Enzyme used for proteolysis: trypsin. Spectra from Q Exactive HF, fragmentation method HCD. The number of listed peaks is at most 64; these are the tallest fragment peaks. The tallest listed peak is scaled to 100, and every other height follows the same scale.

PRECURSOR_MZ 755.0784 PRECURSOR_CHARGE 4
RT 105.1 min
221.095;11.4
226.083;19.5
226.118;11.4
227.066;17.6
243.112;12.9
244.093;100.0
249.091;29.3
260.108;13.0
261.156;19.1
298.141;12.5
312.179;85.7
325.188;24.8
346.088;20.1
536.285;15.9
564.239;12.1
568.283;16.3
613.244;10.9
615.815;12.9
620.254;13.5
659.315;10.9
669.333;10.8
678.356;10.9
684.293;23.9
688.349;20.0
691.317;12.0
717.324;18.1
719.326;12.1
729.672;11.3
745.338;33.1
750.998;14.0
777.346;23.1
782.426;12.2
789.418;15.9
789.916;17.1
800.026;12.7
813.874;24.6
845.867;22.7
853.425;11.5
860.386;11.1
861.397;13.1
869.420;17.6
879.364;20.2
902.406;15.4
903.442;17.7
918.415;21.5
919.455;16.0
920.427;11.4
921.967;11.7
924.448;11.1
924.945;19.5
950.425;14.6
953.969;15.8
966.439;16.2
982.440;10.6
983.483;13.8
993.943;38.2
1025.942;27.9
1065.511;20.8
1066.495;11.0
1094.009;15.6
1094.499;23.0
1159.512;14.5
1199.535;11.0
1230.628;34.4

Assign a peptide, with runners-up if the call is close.
M(ox)TENQFTVSC(cam)LHGDMDQAERDTIM(ox)R, 98%

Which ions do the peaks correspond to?
221.095 a2 | 249.091 b2 | 536.285 y4 | 564.239 y14^3 | 568.283 y9^2 | 659.315 y11-CH4SO^2 | 684.293 y17^3 | 691.317 y11^2 | 717.324 y18^3 | 745.338 y13-CH4SO^2 | 750.998 y19^3 | 777.346 y13^2 | 789.418 y6-H2O | 800.026 y20^3 | 813.874 y14-CH4SO^2 | 845.867 y14^2 | 902.406 y15^2 | 950.425 y16-CH4SO^2 | 982.440 y16^2 | 993.943 y17-CH4SO^2 | 1025.942 y17^2 | 1199.535 y20^2